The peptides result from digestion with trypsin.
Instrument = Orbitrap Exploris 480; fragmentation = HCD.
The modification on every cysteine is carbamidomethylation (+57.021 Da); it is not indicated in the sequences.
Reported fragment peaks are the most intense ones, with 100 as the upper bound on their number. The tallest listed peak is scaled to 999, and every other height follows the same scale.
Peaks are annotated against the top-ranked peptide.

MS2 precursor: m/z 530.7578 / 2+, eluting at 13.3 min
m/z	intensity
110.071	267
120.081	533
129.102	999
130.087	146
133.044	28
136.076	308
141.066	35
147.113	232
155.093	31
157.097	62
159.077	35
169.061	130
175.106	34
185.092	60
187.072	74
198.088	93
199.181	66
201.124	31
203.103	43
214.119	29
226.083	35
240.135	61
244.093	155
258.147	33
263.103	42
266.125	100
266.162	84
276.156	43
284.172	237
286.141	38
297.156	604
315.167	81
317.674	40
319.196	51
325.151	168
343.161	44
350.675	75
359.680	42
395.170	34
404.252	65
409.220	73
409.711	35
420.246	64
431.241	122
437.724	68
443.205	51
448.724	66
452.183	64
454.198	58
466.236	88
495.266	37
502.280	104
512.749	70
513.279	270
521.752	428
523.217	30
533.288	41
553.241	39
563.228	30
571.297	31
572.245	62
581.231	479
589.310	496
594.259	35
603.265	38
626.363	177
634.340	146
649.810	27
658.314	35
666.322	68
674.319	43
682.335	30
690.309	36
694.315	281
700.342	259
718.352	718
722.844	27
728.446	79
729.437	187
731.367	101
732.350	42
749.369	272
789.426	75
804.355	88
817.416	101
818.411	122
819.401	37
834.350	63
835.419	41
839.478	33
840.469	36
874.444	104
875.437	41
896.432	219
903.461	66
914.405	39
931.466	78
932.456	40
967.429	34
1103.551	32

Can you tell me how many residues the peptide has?
Its length is 10 residues.

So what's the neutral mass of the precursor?
The value is 1059.501 Da, the product of (m/z − 1.00728) and 2.

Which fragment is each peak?
y1: 147.11
y2: 284.17
y3: 431.24
y4: 502.28
y5: 589.31
y6: 718.35
y6++: 359.68
y7: 817.42
y8: 874.44
y8++: 437.72
y9: 931.47
y9++: 466.24
b2: 187.07
b3: 244.09
b4: 343.16
b9: 914.41
y1-H2O: 129.10
y1-NH3: 130.09
y2-H2O: 266.16
y5-H2O: 571.30
y6-H2O: 700.34
y6-H2O++: 350.68
b2-H2O: 169.06
b3-H2O: 226.08
b4-H2O: 325.15
b5-H2O: 454.20
a2: 159.08
a4: 315.17
precursor-H2O++: 521.75
int(GV): 157.10
int(GGV): 214.12
int(GVE): 286.14
int(SAFH): 443.21
imm. H: 110.07
imm. F: 120.08

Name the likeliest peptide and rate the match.
  EGGVESAFHK, 99%
Another precursor seems to contribute: HQEGEIFDTEKEK [z=3] - b2 266.13, y2 276.16, b3 395.17, y3 404.25, b5 581.23, y5 634.34, b6 694.32, y6 749.37, y7 896.43